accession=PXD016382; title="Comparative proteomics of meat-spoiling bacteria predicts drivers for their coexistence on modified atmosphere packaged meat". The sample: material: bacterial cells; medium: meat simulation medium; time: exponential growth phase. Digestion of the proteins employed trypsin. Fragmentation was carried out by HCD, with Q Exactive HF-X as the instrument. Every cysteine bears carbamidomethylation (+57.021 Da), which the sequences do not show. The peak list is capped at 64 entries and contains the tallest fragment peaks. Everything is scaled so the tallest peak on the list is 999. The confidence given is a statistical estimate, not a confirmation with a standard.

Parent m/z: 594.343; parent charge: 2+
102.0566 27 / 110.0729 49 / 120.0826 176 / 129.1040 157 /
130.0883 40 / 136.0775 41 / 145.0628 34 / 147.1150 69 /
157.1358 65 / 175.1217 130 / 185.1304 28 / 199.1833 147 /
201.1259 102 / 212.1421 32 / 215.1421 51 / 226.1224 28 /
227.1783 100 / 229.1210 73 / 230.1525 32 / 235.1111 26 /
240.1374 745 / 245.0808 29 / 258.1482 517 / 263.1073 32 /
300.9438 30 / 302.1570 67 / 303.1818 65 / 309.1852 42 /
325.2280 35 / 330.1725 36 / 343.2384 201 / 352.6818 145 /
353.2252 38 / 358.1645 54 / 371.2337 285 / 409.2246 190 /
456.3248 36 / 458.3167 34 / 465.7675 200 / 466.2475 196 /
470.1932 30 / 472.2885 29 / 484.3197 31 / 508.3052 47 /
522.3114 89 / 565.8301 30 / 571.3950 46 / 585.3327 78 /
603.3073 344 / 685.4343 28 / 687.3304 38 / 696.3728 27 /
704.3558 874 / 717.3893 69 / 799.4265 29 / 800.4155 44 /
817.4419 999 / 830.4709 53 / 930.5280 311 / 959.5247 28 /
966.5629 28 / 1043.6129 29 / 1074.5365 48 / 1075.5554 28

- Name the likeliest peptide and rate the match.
  GSLIITHYQR
Probability correct: 90%

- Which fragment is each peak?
  817.4419	y6
704.3558	y5
240.1374	b3-18
258.1482	b3
603.3073	y4
930.5280	y7
371.2337	b4
343.2384	a4
465.7675	y7^2+
466.2475	y3
409.2246	y6^2+
199.1833	internal LI-28
352.6818	y5^2+
175.1217	y1
201.1259	internal SL
227.1783	internal LI
522.3114	y8^2+
585.3327	p-18^2+
303.1818	y2
215.1421	internal IT
110.0729	immonium H
800.4155	y6-17
136.0775	immonium Y
687.3304	y5-17
353.2252	b4-18
456.3248	a5
145.0628	b2
230.1525	a3
484.3197	b5
565.8301	y9^2+
799.4265	y6-18
1043.6129	y8

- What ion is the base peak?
  You are looking at y6 at m/z 817.4419, which corresponds to the last 6 residues (ITHYQR), charge 1+.